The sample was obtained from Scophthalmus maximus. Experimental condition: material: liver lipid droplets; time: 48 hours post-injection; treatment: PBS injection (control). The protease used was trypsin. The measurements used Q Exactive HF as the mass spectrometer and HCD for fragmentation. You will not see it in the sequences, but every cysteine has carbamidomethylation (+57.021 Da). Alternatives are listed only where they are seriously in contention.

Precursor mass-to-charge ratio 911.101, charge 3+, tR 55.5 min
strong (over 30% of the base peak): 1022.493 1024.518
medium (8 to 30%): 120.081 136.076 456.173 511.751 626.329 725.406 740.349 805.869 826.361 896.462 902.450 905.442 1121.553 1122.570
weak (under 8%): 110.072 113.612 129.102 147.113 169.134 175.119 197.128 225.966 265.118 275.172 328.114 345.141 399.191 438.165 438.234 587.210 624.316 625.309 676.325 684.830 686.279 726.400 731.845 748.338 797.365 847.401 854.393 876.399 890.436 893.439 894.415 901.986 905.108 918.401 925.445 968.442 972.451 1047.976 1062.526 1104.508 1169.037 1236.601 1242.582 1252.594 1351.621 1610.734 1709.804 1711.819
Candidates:
#1 FIDHIVGNQPDDQMVPVSDWYQK, probability 99%
Calculated monoisotopic mass: 2730.2748 Da
Matched intensity: 76%
Bond coverage: 16 of 22
Neutral mass: 2730.281 Da
Termini: one end was not made by the enzyme
Stretches of unproven order: F1-I5, G7-N8, S18-D19
Peak assignments:
m/z 110.07: imm H
m/z 120.08: imm F
m/z 129.10: y1-H2O
m/z 136.08: imm Y
m/z 147.11: y1
m/z 169.13: internal VP-CO
m/z 197.13: internal VP
m/z 275.17: y2
m/z 328.11: internal PDD
m/z 438.23: y3
m/z 456.17: internal QPDD
m/z 511.75: y8++
m/z 587.21: internal PDDQM
m/z 624.32: y4
m/z 626.33: b5
m/z 676.33: b12++
m/z 686.28: internal PDDQMV
m/z 725.41: b6
m/z 731.85: b13-NH3++
m/z 740.35: b13++
m/z 748.34: y12++
m/z 797.37: b14-NH3++
m/z 805.87: b14++
m/z 826.36: y6
m/z 854.39: y14++
m/z 896.46: b8
m/z 905.11: prec-H2O+++
m/z 905.44: prec-H2O+++ 13C
m/z 918.40: y15++
m/z 925.45: y7
m/z 1022.49: y8
m/z 1024.52: b9
m/z 1121.55: b10
m/z 1236.60: b11
m/z 1252.59: y10
m/z 1351.62: b12
m/z 1610.73: b14
m/z 1709.80: b15